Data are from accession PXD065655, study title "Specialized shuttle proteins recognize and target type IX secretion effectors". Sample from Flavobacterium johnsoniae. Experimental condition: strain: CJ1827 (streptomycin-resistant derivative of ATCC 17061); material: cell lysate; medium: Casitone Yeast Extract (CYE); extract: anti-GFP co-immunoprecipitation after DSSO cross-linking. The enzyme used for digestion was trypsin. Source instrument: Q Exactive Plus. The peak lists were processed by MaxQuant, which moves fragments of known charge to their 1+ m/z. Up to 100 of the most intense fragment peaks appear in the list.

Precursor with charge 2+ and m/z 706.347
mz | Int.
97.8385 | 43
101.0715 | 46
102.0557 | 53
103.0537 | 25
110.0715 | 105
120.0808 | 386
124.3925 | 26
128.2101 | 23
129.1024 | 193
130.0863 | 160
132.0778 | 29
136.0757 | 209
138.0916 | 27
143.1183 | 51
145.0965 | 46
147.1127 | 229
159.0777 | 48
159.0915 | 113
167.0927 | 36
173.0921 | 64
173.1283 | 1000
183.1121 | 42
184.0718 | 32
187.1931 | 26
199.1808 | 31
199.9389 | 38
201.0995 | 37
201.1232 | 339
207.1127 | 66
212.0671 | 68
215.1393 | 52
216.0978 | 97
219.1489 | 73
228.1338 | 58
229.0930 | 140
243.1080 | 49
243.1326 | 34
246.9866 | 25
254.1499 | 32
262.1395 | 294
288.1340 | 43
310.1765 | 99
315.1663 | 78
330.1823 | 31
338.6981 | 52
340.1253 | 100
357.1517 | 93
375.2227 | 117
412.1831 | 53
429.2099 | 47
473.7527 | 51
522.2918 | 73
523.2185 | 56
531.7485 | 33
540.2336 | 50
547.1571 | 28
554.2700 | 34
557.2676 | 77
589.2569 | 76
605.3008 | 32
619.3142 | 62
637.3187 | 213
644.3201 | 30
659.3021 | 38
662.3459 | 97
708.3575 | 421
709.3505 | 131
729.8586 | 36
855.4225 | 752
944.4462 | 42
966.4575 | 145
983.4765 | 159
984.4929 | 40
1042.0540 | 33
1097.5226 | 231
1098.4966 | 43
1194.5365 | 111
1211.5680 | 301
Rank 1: SLNNQFAS[Formyl]FIDK 0.90
Modified residues: formylation on S8
Theoretical neutral mass: 1410.6779 Da
Intensity explained: 69%
Protein match: Keratin, type II cytoskeletal 1 (KRT1, P04264)
Precursor neutral mass: 1410.679 Da
Annotated peaks: 173.1283 a2, 855.4225 y7, 708.3575 y6, 120.0808 imm. F, 201.1232 b2, 1211.5680 y10, 262.1395 y2, 1097.5226 y9, 147.1127 y1, 637.3187 y5, 129.1024 y1-H2O, 130.0863 y1-NH3, 983.4765 y8, 966.4575 y8-NH3, 229.0930 int. NN, 375.2227 y3, 1194.5365 y10-NH3, 357.1517 int. NNQ, 315.1663 b3, 557.2676 b5, 522.2918 y4, 619.3142 y5-H2O, 228.1338 int. LN, 412.1831 b4-NH3, 243.1080 int. NQ, 429.2099 b4, 101.0715 imm. Q, 183.1121 b2-H2O, 201.0995 int. NN-CO